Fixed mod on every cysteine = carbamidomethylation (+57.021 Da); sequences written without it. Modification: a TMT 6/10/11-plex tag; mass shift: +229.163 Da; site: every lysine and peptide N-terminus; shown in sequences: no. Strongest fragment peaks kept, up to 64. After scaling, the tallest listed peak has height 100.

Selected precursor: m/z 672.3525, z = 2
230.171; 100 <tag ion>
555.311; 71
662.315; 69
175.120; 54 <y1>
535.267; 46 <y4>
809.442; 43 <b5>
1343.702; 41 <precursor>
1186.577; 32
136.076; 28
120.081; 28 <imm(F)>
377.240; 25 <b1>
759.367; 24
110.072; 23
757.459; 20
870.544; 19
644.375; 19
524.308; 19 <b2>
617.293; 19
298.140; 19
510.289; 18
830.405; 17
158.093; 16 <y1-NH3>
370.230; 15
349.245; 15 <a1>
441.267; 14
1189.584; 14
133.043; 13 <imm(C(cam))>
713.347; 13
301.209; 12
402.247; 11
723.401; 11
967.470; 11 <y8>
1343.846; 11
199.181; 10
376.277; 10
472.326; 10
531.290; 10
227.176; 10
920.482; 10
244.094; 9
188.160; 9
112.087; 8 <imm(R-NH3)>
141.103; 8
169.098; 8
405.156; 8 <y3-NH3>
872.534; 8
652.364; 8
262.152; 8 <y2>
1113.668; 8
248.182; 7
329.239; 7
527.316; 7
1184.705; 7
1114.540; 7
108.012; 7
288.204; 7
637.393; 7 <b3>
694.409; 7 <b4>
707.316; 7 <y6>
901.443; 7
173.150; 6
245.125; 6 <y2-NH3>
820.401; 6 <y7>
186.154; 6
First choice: FFLGDLCSR, probability 99%
Modified residues: only the fixed ones; Elemental formula: C58[13C]4H95N14[15N]O16S; Theoretical neutral mass: 1342.6906 Da; Precursor mass error: -0.1 ppm; Explained intensity: 41%; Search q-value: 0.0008; Species: Homo sapiens; Measured neutral mass: 1342.690 Da; Residues whose order the peaks leave open: L6-C7

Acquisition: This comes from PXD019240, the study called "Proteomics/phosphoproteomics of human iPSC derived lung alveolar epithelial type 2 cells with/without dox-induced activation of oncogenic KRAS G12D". Species: Homo sapiens. Enzymatic digestion was performed using trypsin. Instrument of acquisition: Q Exactive HF-X. Multiply charged fragments may be listed at their singly charged m/z, since the data were charge-deconvoluted.